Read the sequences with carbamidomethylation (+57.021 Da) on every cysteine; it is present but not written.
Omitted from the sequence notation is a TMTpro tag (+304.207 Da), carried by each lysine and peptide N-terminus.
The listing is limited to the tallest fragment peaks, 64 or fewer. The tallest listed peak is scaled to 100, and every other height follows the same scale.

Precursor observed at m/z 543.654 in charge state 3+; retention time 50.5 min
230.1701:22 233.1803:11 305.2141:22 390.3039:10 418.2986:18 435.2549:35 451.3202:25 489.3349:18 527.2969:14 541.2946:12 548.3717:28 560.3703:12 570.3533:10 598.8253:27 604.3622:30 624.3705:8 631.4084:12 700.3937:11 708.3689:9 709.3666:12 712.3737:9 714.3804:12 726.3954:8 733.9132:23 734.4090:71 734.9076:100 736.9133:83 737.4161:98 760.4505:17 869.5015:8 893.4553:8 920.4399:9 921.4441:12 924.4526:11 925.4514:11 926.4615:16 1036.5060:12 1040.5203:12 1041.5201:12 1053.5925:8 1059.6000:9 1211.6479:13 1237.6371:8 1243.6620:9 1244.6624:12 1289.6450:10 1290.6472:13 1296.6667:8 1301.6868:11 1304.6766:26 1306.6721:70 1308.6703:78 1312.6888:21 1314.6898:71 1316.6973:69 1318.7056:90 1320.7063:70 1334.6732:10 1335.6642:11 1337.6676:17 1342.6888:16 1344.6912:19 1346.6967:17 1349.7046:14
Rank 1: LAAAEGLEPK plus a sodium ion in place of a proton (+21.982 Da), site not determined - 0.40 or another sequence or form - 0.60
Labelled peaks: y5++ = 435.25, y2 = 548.37, y1 = 451.32, intact tag = 305.21, b2 = 489.33, b1 = 418.30, b5 = 760.45, y9 = 1211.65, b4 = 631.41, b3 = 560.37, a1 = 390.30, y5 = 869.50

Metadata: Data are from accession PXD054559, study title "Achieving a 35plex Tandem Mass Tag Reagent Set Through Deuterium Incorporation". The biological material was derived from Homo sapiens. Sample conditions: material: cells. Digestion enzyme: trypsin. Fragmentation = HCD.